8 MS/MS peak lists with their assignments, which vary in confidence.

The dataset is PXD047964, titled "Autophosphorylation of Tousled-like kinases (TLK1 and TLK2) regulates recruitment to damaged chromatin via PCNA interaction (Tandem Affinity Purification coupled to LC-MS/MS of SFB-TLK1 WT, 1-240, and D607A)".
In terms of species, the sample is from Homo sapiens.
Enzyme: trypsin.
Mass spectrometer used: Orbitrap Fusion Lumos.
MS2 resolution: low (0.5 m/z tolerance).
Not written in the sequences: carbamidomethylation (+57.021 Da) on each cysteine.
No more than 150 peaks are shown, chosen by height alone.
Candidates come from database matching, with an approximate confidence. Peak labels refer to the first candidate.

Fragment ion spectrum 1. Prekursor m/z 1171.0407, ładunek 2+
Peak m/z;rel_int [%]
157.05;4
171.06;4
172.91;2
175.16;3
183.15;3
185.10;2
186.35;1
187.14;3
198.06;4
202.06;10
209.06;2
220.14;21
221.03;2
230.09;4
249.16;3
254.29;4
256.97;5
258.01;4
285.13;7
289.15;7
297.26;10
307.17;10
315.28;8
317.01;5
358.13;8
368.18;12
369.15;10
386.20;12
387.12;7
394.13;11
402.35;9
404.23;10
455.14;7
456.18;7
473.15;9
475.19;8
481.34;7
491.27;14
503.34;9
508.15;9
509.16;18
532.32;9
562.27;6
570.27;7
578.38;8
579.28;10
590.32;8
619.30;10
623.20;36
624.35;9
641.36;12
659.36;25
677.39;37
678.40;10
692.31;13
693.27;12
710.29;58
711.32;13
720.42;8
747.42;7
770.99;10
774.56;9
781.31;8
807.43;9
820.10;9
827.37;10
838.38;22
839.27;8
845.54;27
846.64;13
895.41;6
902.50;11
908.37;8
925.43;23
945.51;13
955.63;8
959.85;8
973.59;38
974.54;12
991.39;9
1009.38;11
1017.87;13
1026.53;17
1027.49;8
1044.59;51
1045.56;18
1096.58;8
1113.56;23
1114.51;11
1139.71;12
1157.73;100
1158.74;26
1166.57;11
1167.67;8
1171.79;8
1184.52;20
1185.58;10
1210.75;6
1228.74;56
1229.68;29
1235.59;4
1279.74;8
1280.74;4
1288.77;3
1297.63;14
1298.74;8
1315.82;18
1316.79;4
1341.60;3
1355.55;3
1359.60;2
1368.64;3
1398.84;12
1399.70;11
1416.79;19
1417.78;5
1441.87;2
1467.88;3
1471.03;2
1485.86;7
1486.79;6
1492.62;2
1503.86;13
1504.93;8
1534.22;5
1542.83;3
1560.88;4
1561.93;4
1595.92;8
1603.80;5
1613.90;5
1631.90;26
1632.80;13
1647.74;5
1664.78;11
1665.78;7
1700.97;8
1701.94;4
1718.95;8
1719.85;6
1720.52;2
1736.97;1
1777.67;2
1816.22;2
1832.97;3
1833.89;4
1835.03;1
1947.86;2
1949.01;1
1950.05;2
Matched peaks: 202.06 -> y2-H2O+, 220.14 -> y2+, 289.15 -> y3-H2O+, 297.26 -> b3-H2O+, 307.17 -> y3+, 315.28 -> b3+, 394.13 -> y4+, 402.35 -> b4+, 491.27 -> y5-H2O+, 503.34 -> b5+, 509.16 -> y5+, 590.32 -> b6+, 623.20 -> y6+, 624.35 -> y6+ isotope, 659.36 -> b7-H2O+, 677.39 -> b7+, 678.40 -> b7+ isotope, 692.31 -> y7-H2O+, 710.29 -> y7+, 711.32 -> y7+ isotope, 774.56 -> b8+, 781.31 -> y8+, 838.38 -> y9+, 839.27 -> y9+ isotope, 845.54 -> b9+, 846.64 -> b9+ isotope, 902.50 -> b10+, 908.37 -> y10-NH3+, 925.43 -> y10+, 945.51 -> a11+, 955.63 -> b11-H2O+, 973.59 -> b11+, 974.54 -> b11+ isotope, 1026.53 -> y11+ or b12-H2O+, 1044.59 -> b12+, 1045.56 -> b12+ isotope, 1113.56 -> y12+, 1114.51 -> y12+ isotope, 1139.71 -> b13-H2O+, 1157.73 -> b13+, 1158.74 -> b13+ isotope, 1166.57 -> y13-H2O+, 1167.67 -> y13-H2O+ isotope, 1184.52 -> y13+, 1185.58 -> y13+ isotope, 1210.75 -> b14-H2O+, 1228.74 -> b14+, 1229.68 -> b14+ isotope, 1297.63 -> y14+, 1315.82 -> b15+, 1316.79 -> b15+ isotope, 1368.64 -> y15+, 1398.84 -> b16-H2O+, 1399.70 -> b16-H2O+ isotope, 1416.79 -> b16+, 1417.78 -> b16+ isotope, 1485.86 -> b17-H2O+, 1503.86 -> b17+, 1504.93 -> b17+ isotope, 1542.83 -> b18-H2O+, 1560.88 -> b18+, 1561.93 -> b18+ isotope, 1613.90 -> b19-H2O+, 1631.90 -> b19+, 1632.80 -> b19+ isotope, 1647.74 -> y19-NH3+, 1664.78 -> y19+, 1665.78 -> y19+ isotope, 1700.97 -> b20-H2O+, 1718.95 -> b20+, 1719.85 -> b20+ isotope, 1832.97 -> b21+, 1833.89 -> b21+ isotope, 1947.86 -> b22+, 1949.01 -> b22+ isotope
Ranked matches:
1. KSVSTSSPAGAAIASTSGASNN(deam)SSSN: low, 60%
2. KSVSTSSPAGAAIASTSGASN(deam)NSSSN: very low, 35%
Same sequence; the site is what is uncertain.

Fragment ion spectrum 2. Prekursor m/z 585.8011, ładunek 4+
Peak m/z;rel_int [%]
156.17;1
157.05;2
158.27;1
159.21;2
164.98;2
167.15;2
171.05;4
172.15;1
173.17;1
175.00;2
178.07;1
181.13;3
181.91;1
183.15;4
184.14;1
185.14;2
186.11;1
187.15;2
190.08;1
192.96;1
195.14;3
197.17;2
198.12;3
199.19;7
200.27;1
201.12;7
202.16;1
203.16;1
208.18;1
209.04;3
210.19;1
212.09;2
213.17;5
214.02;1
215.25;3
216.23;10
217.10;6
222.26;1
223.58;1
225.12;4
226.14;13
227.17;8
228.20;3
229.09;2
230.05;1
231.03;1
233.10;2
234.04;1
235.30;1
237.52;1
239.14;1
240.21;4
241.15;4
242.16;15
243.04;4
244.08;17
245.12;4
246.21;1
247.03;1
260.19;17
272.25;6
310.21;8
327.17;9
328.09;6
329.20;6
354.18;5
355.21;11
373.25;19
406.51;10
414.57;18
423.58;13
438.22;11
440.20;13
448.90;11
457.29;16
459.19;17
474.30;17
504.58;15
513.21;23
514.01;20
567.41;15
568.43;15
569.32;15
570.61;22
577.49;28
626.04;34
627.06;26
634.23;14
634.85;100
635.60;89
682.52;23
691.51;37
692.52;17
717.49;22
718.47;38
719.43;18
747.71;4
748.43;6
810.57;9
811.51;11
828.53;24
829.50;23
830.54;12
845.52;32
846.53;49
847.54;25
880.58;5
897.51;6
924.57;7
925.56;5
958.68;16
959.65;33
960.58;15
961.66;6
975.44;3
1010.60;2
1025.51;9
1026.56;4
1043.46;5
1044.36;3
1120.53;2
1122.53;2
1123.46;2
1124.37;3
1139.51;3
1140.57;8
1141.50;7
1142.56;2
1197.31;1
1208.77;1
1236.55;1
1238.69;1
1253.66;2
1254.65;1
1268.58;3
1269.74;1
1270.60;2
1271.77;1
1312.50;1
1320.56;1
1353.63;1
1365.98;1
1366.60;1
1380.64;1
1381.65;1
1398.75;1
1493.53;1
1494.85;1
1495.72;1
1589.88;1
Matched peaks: 198.12 -> a2+, 226.14 -> b2+, 242.16 -> y2-H2O+, 260.19 -> y2+, 355.21 -> b3-H2O+ or y3-H2O+, 373.25 -> b3+ or y3+, 423.58 -> b11+++ or y7++, 457.29 -> y4-NH3+, 474.30 -> y4+, 513.21 -> b9++, 567.41 -> b5+, 568.43 -> b10-H2O++, 577.49 -> b10++, 626.04 -> b11-H2O++, 634.85 -> b11++, 682.52 -> b12-H2O++, 691.51 -> b12++, 718.47 -> y6+, 719.43 -> y6+ isotope, 810.57 -> b7+, 828.53 -> y7-H2O+, 846.53 -> y7+, 847.54 -> y7+ isotope, 897.51 -> b8+, 959.65 -> y8+, 960.58 -> y8+ isotope, 1025.51 -> b9+, 1026.56 -> b9+ isotope, 1268.58 -> b11+, 1269.74 -> b11+ isotope
Ranked matches:
1. KPFGHNQ(deam)SQQDILQEN(deam)TILK: low, 45%
2. KPFGHN(deam)QSQQDILQEN(deam)TILK: very low, 30%
3. KPFGHN(deam)QSQQDILQ(deam)ENTILK: very low, 10%
Same sequence; the site is what is uncertain.

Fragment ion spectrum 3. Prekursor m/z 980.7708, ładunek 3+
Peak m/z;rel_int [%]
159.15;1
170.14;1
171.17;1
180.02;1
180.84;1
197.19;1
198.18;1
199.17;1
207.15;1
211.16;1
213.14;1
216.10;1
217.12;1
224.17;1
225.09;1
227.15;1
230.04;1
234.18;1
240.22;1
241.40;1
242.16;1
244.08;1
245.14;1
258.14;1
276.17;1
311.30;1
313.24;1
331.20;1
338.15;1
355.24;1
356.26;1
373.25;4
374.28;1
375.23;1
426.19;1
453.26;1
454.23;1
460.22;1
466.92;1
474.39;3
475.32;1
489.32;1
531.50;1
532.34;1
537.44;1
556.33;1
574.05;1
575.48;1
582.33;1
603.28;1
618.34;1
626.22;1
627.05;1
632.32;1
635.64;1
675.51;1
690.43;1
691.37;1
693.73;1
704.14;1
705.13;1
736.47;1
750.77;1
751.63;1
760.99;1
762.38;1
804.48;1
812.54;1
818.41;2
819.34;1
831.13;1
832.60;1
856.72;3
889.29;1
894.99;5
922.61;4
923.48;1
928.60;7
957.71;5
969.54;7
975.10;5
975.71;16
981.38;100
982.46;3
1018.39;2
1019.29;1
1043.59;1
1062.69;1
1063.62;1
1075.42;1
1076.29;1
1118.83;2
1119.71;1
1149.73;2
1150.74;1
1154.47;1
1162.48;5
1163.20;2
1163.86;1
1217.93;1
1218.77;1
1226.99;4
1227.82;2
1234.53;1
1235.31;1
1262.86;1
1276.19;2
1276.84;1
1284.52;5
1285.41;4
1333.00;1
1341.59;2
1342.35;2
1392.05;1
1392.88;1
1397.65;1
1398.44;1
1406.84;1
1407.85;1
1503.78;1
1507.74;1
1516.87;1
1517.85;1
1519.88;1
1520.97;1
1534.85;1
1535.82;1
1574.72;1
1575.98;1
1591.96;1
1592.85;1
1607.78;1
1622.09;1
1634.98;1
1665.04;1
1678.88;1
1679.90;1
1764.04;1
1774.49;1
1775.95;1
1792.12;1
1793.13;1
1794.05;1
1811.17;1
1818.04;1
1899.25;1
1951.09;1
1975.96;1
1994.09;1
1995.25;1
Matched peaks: 159.15 -> b2+, 242.16 -> b3-H2O+, 373.25 -> y3+, 474.39 -> y4+, 475.32 -> y4+ isotope, 489.32 -> b5+, 575.48 -> y10++, 603.28 -> y5+, 618.34 -> b6+, 675.51 -> y12++, 690.43 -> y6+, 691.37 -> y6+ isotope, 704.14 -> y13++, 818.41 -> y23+++, 831.13 -> b17-H2O++, 832.60 -> y16++, 856.72 -> y24+++, 975.10 -> prec-H2O+++, 1018.39 -> y19++, 1043.59 -> b10+, 1062.69 -> y9+, 1063.62 -> y9+ isotope, 1075.42 -> y20++, 1118.83 -> y21++, 1149.73 -> y10+, 1150.74 -> y10+ isotope, 1162.48 -> y22++, 1226.99 -> y23++, 1262.86 -> y11+, 1341.59 -> y25++, 1392.05 -> y26++, 1397.65 -> b27++, 1406.84 -> y13+, 1407.85 -> y13+ isotope
Ranked matches:
1. ASTNN(deam)ESSNHSFGSLGSLSDKESETPEK: low, 50%
2. ASTN(deam)NESSNHSFGSLGSLSDKESETPEK: very low, 25%
3. ASTNNESSN(deam)HSFGSLGSLSDKESETPEK: very low, 10%
4. something else: very low, 15%
Same sequence; the site is what is uncertain.

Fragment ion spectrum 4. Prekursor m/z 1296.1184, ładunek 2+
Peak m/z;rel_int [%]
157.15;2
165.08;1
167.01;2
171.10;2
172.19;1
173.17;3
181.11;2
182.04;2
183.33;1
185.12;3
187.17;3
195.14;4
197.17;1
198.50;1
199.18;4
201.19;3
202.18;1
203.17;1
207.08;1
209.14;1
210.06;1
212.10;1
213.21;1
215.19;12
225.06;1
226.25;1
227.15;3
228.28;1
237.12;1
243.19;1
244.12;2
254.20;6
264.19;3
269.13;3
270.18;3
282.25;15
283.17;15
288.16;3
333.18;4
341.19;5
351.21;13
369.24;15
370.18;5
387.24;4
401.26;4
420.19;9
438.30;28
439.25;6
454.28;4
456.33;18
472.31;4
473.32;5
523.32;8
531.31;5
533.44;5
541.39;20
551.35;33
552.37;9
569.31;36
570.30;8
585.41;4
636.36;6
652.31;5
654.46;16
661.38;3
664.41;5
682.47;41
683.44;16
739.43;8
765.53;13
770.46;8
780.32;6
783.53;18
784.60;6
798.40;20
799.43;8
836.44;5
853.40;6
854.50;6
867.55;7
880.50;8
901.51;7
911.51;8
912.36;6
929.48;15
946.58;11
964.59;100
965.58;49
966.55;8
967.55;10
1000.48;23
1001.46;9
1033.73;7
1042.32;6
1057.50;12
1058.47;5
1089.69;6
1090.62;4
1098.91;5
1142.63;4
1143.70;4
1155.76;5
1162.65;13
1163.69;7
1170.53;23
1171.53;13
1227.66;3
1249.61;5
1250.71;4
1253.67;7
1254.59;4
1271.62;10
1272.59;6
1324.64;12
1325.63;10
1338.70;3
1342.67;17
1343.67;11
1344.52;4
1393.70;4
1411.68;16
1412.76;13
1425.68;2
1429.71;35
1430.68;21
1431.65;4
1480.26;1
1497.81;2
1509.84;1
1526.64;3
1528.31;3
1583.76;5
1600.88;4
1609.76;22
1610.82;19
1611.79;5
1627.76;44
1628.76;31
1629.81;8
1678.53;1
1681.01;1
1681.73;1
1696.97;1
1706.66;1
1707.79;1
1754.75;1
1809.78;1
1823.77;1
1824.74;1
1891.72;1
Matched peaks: 185.12 -> b2-H2O+, 283.17 -> y2+, 531.31 -> b6-NH3+, 661.38 -> b7+, 683.44 -> y6+, 770.46 -> y7+, 780.32 -> b8-H2O+, 798.40 -> b8+, 799.43 -> b8+ isotope, 867.55 -> y8+, 901.51 -> a9+, 929.48 -> b9+, 946.58 -> y9-H2O+, 964.59 -> y9+, 965.58 -> y9+ isotope, 1000.48 -> b10+, 1001.46 -> b10+ isotope, 1057.50 -> b11+, 1058.47 -> b11+ isotope, 1142.63 -> a12+, 1162.65 -> y11+, 1163.69 -> y11+ isotope, 1170.53 -> b12+, 1171.53 -> b12+ isotope, 1249.61 -> y12+, 1250.71 -> y12+ isotope, 1253.67 -> b13-H2O+, 1271.62 -> b13+, 1272.59 -> b13+ isotope, 1324.64 -> b14-H2O+, 1342.67 -> b14+, 1343.67 -> b14+ isotope, 1411.68 -> b15-H2O+, 1412.76 -> b15-H2O+ isotope, 1429.71 -> b15+, 1430.68 -> b15+ isotope, 1526.64 -> b16+, 1609.76 -> b17-H2O+, 1627.76 -> b17+, 1628.76 -> b17+ isotope
Ranked matches:
1. SN(deam)SSGNLHMAGLTASPTPPSSSIITY: low, 60%
2. SNSSGN(deam)LHMAGLTASPTPPSSSIITY: very low, 35%
Same sequence; the site is what is uncertain.

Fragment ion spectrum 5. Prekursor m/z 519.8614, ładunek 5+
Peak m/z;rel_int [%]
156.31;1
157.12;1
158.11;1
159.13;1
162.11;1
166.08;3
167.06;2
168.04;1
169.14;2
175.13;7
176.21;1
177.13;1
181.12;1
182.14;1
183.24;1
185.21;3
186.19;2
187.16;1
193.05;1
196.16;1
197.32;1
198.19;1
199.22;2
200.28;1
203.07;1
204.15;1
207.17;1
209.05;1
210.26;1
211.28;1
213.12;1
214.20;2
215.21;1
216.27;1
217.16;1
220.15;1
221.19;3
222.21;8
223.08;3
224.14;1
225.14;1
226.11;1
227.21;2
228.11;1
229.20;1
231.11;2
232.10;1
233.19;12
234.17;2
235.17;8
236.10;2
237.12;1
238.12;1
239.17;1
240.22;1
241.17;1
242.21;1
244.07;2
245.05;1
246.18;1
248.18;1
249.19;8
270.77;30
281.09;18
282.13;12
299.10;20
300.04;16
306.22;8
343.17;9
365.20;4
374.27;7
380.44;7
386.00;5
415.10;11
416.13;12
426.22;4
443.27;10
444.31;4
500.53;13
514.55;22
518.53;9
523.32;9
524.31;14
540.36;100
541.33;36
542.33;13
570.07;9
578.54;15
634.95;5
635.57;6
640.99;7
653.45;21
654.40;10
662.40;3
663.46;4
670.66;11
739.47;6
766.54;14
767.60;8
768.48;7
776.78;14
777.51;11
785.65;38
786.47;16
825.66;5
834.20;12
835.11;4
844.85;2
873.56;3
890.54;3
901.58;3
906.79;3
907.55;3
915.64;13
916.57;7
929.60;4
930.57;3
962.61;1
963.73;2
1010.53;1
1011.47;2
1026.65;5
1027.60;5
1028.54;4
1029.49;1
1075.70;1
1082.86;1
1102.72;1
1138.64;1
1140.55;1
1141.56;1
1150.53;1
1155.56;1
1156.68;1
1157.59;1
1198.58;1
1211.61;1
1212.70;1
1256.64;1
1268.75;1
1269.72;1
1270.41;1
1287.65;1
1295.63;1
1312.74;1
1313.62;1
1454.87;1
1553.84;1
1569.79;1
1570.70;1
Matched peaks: 175.13 -> y1+, 222.21 -> y3++, 270.77 -> y4++, 306.22 -> y2+, 426.22 -> y3-NH3+, 443.27 -> y3+, 444.31 -> y3+ isotope, 514.55 -> b8++, 523.32 -> y4-NH3+, 524.31 -> b13+++, 540.36 -> y4+, 541.33 -> y4+ isotope, 640.99 -> y16+++, 653.45 -> y5+, 654.40 -> y5+ isotope, 670.66 -> b11++, 766.54 -> y6+, 767.60 -> y6+ isotope, 785.65 -> b13++, 834.20 -> b14++, 873.56 -> b7-NH3+, 890.54 -> b7+, 915.64 -> b15++, 929.60 -> y7+, 930.57 -> y7+ isotope, 1026.65 -> y8+
Ranked matches:
1. KEDRFDVHQ(deam)LANDPYLLPHMR: low, 50%
2. KEDRFDVHQLAN(deam)DPYLLPHMR: low, 45%
Same sequence; the site is what is uncertain.

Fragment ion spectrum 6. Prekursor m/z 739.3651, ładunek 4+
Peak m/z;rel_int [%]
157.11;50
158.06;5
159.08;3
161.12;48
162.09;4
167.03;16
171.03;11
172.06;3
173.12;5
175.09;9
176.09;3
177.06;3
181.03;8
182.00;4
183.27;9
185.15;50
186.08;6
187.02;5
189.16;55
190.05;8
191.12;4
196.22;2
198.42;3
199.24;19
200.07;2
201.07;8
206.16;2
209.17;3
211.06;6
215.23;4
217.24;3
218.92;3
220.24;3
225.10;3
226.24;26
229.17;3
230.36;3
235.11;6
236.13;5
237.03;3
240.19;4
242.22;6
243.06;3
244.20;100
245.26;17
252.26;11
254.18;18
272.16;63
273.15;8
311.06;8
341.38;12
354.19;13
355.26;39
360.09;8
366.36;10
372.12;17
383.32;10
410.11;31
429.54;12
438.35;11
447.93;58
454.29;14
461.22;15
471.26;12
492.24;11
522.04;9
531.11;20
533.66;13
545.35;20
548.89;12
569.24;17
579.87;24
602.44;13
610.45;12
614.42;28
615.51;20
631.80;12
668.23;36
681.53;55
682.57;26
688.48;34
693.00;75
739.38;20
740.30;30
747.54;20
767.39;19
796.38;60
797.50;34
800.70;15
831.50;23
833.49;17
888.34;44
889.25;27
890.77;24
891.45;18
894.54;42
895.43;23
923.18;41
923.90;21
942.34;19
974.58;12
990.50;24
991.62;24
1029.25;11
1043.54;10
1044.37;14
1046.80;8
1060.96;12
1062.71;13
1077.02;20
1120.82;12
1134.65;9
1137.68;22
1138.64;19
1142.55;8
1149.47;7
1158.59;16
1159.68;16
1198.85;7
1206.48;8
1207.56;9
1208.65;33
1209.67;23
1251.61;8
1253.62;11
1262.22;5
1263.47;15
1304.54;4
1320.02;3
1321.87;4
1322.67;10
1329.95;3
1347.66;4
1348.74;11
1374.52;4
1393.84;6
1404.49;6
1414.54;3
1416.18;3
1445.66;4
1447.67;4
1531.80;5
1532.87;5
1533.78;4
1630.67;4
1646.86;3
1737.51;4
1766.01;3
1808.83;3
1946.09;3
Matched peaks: 161.12 -> a2+, 171.03 -> b2-H2O+, 189.16 -> b2+, 226.24 -> y2-H2O+, 244.20 -> y2+, 341.38 -> y6++, 354.19 -> y3-H2O+, 355.26 -> b4-H2O+ or y3-NH3+, 372.12 -> y3+, 410.11 -> y7++, 454.29 -> y4-NH3+, 471.26 -> y4+, 531.11 -> y15+++, 681.53 -> y6+, 747.54 -> y14++, 796.38 -> y15++ or b24-H3PO4+++, 888.34 -> y17++, 890.77 -> y25+++, 923.18 -> y26+++, 990.50 -> y9+, 1077.02 -> y20++, 1137.68 -> y10+ or b22++, 1208.65 -> y11+, 1209.67 -> y11+ isotope, 1321.87 -> y12+
Ranked matches:
1. STPSSSVRPNS(ph)PSPTALAFGDHPIVQPK: medium, 65%
2. STPS(ph)SSVRPNSPSPTALAFGDHPIVQPK: very low, 10%
3. STPSS(ph)SVRPNSPSPTALAFGDHPIVQPK: very low, 10%
4. STPSSS(ph)VRPNSPSPTALAFGDHPIVQPK: very low, 5%
Same sequence; the site is what is uncertain.

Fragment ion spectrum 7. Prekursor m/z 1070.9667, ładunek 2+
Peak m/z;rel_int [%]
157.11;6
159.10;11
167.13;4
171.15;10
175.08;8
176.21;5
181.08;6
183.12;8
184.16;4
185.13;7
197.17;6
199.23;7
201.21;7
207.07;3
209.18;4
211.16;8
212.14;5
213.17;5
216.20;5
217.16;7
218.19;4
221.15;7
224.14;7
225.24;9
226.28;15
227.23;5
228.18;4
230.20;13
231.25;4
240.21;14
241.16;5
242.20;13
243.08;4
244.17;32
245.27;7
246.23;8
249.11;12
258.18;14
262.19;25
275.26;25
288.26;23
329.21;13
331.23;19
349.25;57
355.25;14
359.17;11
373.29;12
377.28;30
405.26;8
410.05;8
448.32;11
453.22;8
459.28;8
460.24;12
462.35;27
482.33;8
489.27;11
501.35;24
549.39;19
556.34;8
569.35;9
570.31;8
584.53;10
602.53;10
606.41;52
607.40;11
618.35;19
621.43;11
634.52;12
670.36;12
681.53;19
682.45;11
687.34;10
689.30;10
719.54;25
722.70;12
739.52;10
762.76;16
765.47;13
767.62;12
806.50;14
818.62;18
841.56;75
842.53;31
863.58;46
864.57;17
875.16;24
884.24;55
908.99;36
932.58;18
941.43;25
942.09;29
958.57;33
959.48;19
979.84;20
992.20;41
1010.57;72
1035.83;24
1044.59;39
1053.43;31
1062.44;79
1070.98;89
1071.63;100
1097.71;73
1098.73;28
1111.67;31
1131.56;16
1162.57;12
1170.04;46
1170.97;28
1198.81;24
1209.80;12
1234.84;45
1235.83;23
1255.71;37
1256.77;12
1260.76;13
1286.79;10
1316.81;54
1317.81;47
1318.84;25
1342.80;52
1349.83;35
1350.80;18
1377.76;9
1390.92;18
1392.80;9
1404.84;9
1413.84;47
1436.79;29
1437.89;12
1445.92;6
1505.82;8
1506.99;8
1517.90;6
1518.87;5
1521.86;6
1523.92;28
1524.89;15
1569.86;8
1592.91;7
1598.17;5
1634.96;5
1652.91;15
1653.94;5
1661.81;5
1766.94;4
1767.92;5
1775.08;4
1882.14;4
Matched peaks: 159.10 -> b2+, 242.20 -> b3-H2O+, 262.19 -> y2+, 331.23 -> y3-H2O+, 349.25 -> y3+, 462.35 -> y4+, 489.27 -> b5+, 549.39 -> y5+, 606.41 -> y6+, 607.40 -> y6+ isotope, 618.35 -> b6+, 687.34 -> b7-H2O+, 719.54 -> y7+, 762.76 -> y15++, 806.50 -> y8+, 863.58 -> y9+, 864.57 -> y9+ isotope, 884.24 -> y17++, 941.43 -> y18++, 992.20 -> y19++, 1010.57 -> y10+, 1035.83 -> y20++, 1044.59 -> b10+, 1062.44 -> prec-H2O++, 1097.71 -> y11+, 1098.73 -> y11+ isotope, 1131.56 -> b11+, 1234.84 -> y12+, 1235.83 -> y12+ isotope, 1349.83 -> y13+, 1350.80 -> y13+ isotope, 1436.79 -> y14+, 1437.89 -> y14+ isotope, 1505.82 -> y15-H2O+, 1506.99 -> y15-H2O+ isotope, 1523.92 -> y15+, 1524.89 -> y15+ isotope, 1592.91 -> b16+, 1634.96 -> y16-H2O+, 1652.91 -> y16+, 1653.94 -> y16+ isotope, 1661.81 -> b17-H2O+, 1766.94 -> y17+, 1767.92 -> y17+ isotope, 1775.08 -> b18-H2O+, 1882.14 -> y18+
Ranked matches:
1. ASTN(deam)NESSN(deam)HSFGSLGSLSDK: low, 60%
2. ASTNN(deam)ESSN(deam)HSFGSLGSLSDK: low, 40%
Same sequence; the site is what is uncertain.

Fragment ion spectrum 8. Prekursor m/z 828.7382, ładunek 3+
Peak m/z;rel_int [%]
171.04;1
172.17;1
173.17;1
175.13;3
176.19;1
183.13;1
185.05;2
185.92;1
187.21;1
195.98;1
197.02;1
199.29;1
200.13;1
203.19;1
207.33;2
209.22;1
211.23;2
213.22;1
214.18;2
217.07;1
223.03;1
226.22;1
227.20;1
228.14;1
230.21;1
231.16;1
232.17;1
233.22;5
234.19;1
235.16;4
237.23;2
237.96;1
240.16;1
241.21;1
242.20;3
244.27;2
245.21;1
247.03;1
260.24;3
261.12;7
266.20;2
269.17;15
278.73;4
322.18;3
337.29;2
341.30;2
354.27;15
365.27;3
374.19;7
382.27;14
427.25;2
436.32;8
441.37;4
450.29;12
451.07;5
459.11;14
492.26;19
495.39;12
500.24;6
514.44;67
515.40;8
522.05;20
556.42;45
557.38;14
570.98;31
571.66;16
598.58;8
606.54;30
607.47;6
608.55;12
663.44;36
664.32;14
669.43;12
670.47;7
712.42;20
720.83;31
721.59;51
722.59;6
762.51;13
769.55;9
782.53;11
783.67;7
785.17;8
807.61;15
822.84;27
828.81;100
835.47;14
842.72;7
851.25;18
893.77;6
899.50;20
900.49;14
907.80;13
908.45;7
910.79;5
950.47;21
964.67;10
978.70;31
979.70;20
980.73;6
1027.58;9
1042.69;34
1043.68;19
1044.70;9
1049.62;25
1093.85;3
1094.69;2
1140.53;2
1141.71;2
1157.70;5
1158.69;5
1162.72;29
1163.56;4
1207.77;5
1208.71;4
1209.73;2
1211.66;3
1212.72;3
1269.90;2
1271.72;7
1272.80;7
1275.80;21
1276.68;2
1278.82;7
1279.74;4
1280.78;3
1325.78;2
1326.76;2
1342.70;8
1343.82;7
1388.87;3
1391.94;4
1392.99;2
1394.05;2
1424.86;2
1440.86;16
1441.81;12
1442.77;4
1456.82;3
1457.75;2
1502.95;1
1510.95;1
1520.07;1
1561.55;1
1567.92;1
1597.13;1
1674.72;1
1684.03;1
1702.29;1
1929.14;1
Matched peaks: 175.13 -> y1+, 278.73 -> y4++, 322.18 -> y2+, 441.37 -> y3-H2O+, 450.29 -> b7++, 514.44 -> b8++, 522.05 -> y8++, 556.42 -> y4+, 557.38 -> y4+ isotope, 570.98 -> b9++, 606.54 -> b10++, 663.44 -> b5+ or b11++, 669.43 -> y5+, 720.83 -> b12++, 762.51 -> b6+, 769.55 -> b13++, 782.53 -> y6+, 785.17 -> y19+++, 851.25 -> b14++, 899.50 -> b7+, 900.49 -> b7+ isotope, 907.80 -> b15++, 910.79 -> y15++, 1027.58 -> b8+, 1042.69 -> y8+, 1043.68 -> y8+ isotope, 1157.70 -> y9+, 1211.66 -> b10+, 1271.72 -> y10+, 1325.78 -> b11+, 1326.76 -> b11+ isotope, 1342.70 -> y11+, 1343.82 -> y11+ isotope, 1440.86 -> b12+, 1441.81 -> b12+ isotope
Ranked matches:
1. EDRFDVHQLANDPYLLPHM(ox)R isolated at M+2: high, 98%
Calculated monoisotopic mass: 2481.1859 Da